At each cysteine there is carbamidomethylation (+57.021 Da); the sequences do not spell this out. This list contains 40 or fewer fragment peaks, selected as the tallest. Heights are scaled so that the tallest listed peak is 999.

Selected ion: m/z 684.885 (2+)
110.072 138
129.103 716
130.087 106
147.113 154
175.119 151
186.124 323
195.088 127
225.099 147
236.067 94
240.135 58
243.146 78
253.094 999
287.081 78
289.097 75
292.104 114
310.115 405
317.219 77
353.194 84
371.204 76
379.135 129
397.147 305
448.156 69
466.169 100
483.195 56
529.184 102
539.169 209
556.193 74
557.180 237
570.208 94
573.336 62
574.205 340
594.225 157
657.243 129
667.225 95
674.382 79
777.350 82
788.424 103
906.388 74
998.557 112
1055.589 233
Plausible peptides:
1. AGGKGPLNTGAQGIK (prob. 0.99)
Chemical formula: C58H101N19O19
Explained intensity: 26%
Cleavages seen: 7 of 14
Protein: Translation machinery associated TMA7 (NCU07972, Q7S913)
Protein positions: 49-63
Organism: Neurospora crassa
Precursor neutral mass: 1367.755 Da
Peak annotations:
129.103 y1-H2O
130.087 y1-NH3
147.113 y1
317.219 y3
353.194 b5-H2O
371.204 b5
573.336 y6
674.382 y7
788.424 y8
998.557 y10
1055.589 y11

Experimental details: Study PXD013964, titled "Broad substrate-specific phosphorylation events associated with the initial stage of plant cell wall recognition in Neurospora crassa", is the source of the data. The specimen is from Neurospora crassa. Experimental condition: strain: FGSC 2489; genotype: wild type; medium: Vogel's salts, pre-grown on 2% sucrose; treatment: cellobiose; dose: 0.5%; time: 2 minute. The digesting enzyme was trypsin. The instrument was Q Exactive.